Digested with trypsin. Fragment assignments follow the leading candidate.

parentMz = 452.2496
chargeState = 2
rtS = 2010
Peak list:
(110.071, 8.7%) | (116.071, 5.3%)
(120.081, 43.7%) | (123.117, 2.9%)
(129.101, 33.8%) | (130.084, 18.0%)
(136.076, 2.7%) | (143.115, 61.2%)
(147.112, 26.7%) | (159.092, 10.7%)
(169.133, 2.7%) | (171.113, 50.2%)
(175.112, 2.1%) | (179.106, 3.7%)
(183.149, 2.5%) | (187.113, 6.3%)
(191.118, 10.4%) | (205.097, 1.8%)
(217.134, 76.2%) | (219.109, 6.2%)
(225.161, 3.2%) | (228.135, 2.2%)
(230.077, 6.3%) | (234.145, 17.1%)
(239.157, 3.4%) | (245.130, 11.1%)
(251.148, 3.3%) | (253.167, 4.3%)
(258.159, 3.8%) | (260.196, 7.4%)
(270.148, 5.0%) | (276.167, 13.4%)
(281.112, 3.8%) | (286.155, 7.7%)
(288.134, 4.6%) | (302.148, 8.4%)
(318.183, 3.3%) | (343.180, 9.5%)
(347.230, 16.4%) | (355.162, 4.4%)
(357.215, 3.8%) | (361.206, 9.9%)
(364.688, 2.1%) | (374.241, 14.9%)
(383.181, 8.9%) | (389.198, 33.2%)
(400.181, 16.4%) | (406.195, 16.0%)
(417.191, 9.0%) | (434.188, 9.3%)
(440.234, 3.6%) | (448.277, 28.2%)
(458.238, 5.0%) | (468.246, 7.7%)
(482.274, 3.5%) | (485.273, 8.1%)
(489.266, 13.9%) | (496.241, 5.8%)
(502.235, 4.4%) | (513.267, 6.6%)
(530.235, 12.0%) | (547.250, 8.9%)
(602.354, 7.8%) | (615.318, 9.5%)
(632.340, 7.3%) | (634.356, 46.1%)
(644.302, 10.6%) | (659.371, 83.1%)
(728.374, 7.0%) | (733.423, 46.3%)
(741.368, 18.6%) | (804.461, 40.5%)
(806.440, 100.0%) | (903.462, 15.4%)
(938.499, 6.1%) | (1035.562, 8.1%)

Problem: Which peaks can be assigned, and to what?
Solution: y7 = 806.440, y6 = 659.371, a2 = 217.134, imm F = 120.081, y1-H2O = 129.101, y1 = 147.112, int. GLDN = 400.181, y3 = 374.241, y4 = 489.266, b2 = 245.130, b6 = 644.302, b3 = 302.148, y5 = 602.354, y2 = 260.196, y3-NH3 = 357.215, int. FGL = 318.183

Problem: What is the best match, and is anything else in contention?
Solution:
  PFGLDNIK	99%

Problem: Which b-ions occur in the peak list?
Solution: b2, b3 and b6.

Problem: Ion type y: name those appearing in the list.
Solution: y1, y2, y3, y4, y5, y6 and y7.

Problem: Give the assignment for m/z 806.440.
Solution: At m/z 806.440 the ion is y7, which denotes the last 7 residues (FGLDNIK), charge 1+.